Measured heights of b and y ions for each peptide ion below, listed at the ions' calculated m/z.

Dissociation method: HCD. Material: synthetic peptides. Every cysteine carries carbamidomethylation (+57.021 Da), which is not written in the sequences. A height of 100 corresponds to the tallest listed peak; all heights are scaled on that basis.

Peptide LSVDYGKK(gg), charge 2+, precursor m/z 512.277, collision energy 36
m_z=724.362; i=100; assignment=y5
m_z=609.336; i=99; assignment=y4
m_z=446.272; i=96; assignment=y3
m_z=389.251; i=69; assignment=y2
m_z=201.123; i=62; assignment=b2
m_z=261.156; i=56; assignment=y1
m_z=910.463; i=41; assignment=y7
m_z=823.431; i=34; assignment=y6
m_z=415.219; i=5; assignment=b4
m_z=300.192; i=1; assignment=b3

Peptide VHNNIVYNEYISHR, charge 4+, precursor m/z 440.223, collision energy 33
m_z=465.220; i=100; assignment=b4
m_z=399.210; i=55; assignment=y3
m_z=578.305; i=48; assignment=b5
m_z=512.294; i=44; assignment=y4
m_z=675.357; i=44; assignment=y5
m_z=237.135; i=40; assignment=b2
m_z=804.400; i=31; assignment=y6
m_z=918.443; i=27; assignment=y7
m_z=175.119; i=26; assignment=y1
m_z=351.178; i=19; assignment=b3
m_z=541.257; i=17; assignment=y8++
m_z=459.725; i=11; assignment=y7++
m_z=312.178; i=10; assignment=y2
m_z=677.373; i=8; assignment=b6
m_z=590.791; i=6; assignment=y9++
m_z=1081.506; i=4; assignment=y8
m_z=289.656; i=3; assignment=b5++
m_z=394.196; i=3; assignment=y9+++
m_z=402.704; i=3; assignment=y6++
m_z=542.265; i=3; assignment=b9++
m_z=256.651; i=2; assignment=y4++
m_z=338.182; i=2; assignment=y5++
m_z=200.109; i=1; assignment=y3++
m_z=233.114; i=1; assignment=b4++

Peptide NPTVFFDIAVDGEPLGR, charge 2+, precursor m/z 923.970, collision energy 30
m_z=1435.722; i=100; assignment=y13
m_z=913.474; i=62; assignment=y9
m_z=1288.653; i=55; assignment=y12
m_z=628.341; i=52; assignment=y6
m_z=442.277; i=46; assignment=y4
m_z=1141.585; i=45; assignment=y11
m_z=212.103; i=44; assignment=b2
m_z=743.368; i=33; assignment=y7
m_z=842.437; i=33; assignment=y8
m_z=1026.558; i=32; assignment=y10
m_z=313.151; i=24; assignment=b3
m_z=412.219; i=24; assignment=b4
m_z=1534.790; i=22; assignment=y14
m_z=559.287; i=18; assignment=b5
m_z=821.383; i=11; assignment=b7
m_z=232.140; i=7; assignment=y2
m_z=706.356; i=7; assignment=b6
m_z=866.949; i=7; assignment=y16++
m_z=1635.838; i=7; assignment=y15
m_z=934.467; i=6; assignment=b8
m_z=175.119; i=5; assignment=y1
m_z=1005.504; i=4; assignment=b9
m_z=571.320; i=3; assignment=y5
m_z=718.364; i=1; assignment=y13++
m_z=1104.572; i=1; assignment=b10

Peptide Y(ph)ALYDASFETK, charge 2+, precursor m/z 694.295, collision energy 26
m_z=960.431; i=100; assignment=y8
m_z=797.368; i=79; assignment=y7
m_z=315.074; i=68; assignment=b2
m_z=428.158; i=42; assignment=b3
m_z=1073.515; i=36; assignment=y9
m_z=682.341; i=23; assignment=y6
m_z=611.304; i=16; assignment=y5
m_z=248.160; i=9; assignment=y2
m_z=537.261; i=9; assignment=y9++
m_z=524.271; i=7; assignment=y4
m_z=377.203; i=5; assignment=y3
m_z=591.221; i=5; assignment=b4
m_z=147.113; i=4; assignment=y1
m_z=1144.552; i=4; assignment=y10
m_z=706.248; i=3; assignment=b5
m_z=480.719; i=2; assignment=y8++
m_z=777.286; i=2; assignment=b6
m_z=572.780; i=1; assignment=y10++

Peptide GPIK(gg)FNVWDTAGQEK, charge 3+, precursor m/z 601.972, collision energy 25
m_z=748.347; i=100; assignment=y7
m_z=870.483; i=62; assignment=b7
m_z=934.427; i=50; assignment=y8
m_z=633.320; i=46; assignment=y6
m_z=461.235; i=25; assignment=y4
m_z=532.273; i=24; assignment=y5
m_z=771.415; i=23; assignment=b6
m_z=467.717; i=16; assignment=y8++
m_z=510.303; i=13; assignment=b4
m_z=768.876; i=13; assignment=y12++
m_z=155.081; i=10; assignment=b2
m_z=435.745; i=10; assignment=b7++
m_z=528.785; i=10; assignment=b8++
m_z=657.372; i=9; assignment=b5
m_z=586.298; i=8; assignment=b9++
m_z=825.418; i=8; assignment=y13++
m_z=268.166; i=6; assignment=b3
m_z=147.113; i=4; assignment=y1
m_z=317.164; i=4; assignment=y6++
m_z=386.211; i=4; assignment=b6++
m_z=636.822; i=4; assignment=b10++
m_z=1033.495; i=4; assignment=y9
m_z=276.155; i=3; assignment=y2
m_z=1056.562; i=3; assignment=b8
m_z=374.677; i=2; assignment=y7++
m_z=404.214; i=2; assignment=y3
m_z=517.251; i=2; assignment=y9++
m_z=647.807; i=2; assignment=y11++
m_z=829.402; i=2; assignment=b14++
m_z=1171.589; i=2; assignment=b9
m_z=329.190; i=1; assignment=b5++
m_z=1147.538; i=1; assignment=y10